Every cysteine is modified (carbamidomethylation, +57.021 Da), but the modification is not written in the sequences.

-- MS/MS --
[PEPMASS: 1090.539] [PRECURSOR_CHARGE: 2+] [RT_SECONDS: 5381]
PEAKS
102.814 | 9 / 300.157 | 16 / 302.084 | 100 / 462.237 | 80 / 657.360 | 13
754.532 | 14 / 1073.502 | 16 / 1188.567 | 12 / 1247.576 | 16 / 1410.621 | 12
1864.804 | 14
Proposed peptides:
* IIIGELMYSSGPNNTQPSMK - 60%
Precursor neutral mass: 2179.063 Da
Assignments: y4 at 462.237, y12 at 1247.576, internal IGE at 300.157, y10 at 1073.502, y13 at 1410.621

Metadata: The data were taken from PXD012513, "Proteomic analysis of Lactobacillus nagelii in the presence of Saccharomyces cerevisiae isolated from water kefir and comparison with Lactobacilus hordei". Sample conditions: organism: Liquorilactobacillus hordei; strain: TMW 1.1822; material: whole culture cells; treatment: none (single culture); time: 10 hour; medium: water kefir medium. Cleaved with trypsin. The fragmentation method was HCD, and the measurements were made on Q Exactive HF.